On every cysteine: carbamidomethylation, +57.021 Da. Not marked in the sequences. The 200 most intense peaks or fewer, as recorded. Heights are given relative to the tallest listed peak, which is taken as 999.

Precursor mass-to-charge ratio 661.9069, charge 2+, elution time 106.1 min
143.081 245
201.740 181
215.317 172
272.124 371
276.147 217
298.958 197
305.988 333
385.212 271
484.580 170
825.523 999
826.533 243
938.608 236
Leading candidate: [Carbamyl]-VEILPLEVIVR (0.35) / other (0.65)
Fragment annotation: 143.081 -> b1; 272.124 -> b2; 385.212 -> b3; 825.523 -> y7; 826.533 -> y7 isotope; 938.608 -> y8

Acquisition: The biological material was derived from Clostridioides difficile 630. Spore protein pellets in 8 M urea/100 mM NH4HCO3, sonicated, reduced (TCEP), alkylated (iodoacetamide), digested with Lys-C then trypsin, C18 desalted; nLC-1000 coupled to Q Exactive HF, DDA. The sample: strain: 630; material: spores; extract: total spore proteins, urea 8 M. Digestion: trypsin. Fragmentation by HCD; spectra measured on Q Exactive HF.